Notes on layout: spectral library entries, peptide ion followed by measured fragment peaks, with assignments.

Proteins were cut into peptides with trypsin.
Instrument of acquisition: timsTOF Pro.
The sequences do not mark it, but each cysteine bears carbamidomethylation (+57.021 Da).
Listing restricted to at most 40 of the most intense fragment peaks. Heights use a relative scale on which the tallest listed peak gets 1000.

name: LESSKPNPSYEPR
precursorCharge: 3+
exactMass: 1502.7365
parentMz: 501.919
x: [223.11, 272.17, 272.18, 285.16, 293.12, 330.15, 335.58, 349.16, 397.19, 401.21, 415.68, 465.21, 477.20, 514.23, 529.26, 535.77, 544.28, 564.28, 565.28, 615.29, 625.29, 631.31, 633.30, 651.31, 660.30, 689.32, 696.33, 731.33, 748.36, 748.39, 835.40, 844.39, 862.41, 873.38, 925.41, 941.45, 942.42, 959.46, 959.53, 961.49]
RelativeIntensity: [45, 126, 108, 48, 35, 39, 39, 57, 40, 82, 35, 41, 91, 41, 68, 36, 62, 63, 79, 36, 42, 52, 43, 213, 68, 39, 38, 43, 928, 83, 35, 114, 144, 43, 44, 63, 59, 1000, 84, 50]
ann: [null, "y2+", null, null, "int YE", null, null, null, null, "y3+", null, null, "int PSYE", null, null, "y9-NH3++", "y9++", "y4+", null, null, null, "y11++", "y5-H2O+", "y5+", null, null, null, "y6-NH3+", "y6+", null, null, "y7-H2O+", "y7+", null, null, "y8-H2O+", "y8-NH3+", "y8+", null, null]
Match confidence: almost certain

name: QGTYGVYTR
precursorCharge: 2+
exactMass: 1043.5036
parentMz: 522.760
x: [237.12, 242.12, 265.12, 269.12, 278.17, 304.12, 320.16, 339.14, 366.13, 369.58, 387.16, 387.17, 421.21, 422.20, 439.23, 444.19, 445.19, 471.21, 483.23, 489.21, 490.19, 500.23, 504.75, 513.75, 514.25, 538.30, 549.29, 551.31, 551.33, 556.27, 577.31, 588.27, 595.32, 651.33, 704.38, 758.38, 770.38, 859.43, 899.44, 916.45]
RelativeIntensity: [25, 51, 26, 31, 24, 37, 52, 32, 47, 28, 32, 57, 150, 133, 108, 28, 39, 26, 27, 93, 24, 25, 66, 37, 91, 159, 25, 36, 27, 30, 25, 71, 1000, 24, 49, 454, 32, 124, 25, 285]
ann: [null, null, null, "b3-H2O+", null, null, "int YGV", null, null, null, null, null, "int TYGV", "y3-NH3+", "y3+", null, null, null, "int YGVY", "b5-H2O+", "b5-NH3+", null, null, "precursor-H2O++", null, "y4+", null, null, null, null, "y5-H2O+", "b6-H2O+", "y5+", null, null, "y6+", null, "y7+", null, "y8+"]
Match confidence: almost certain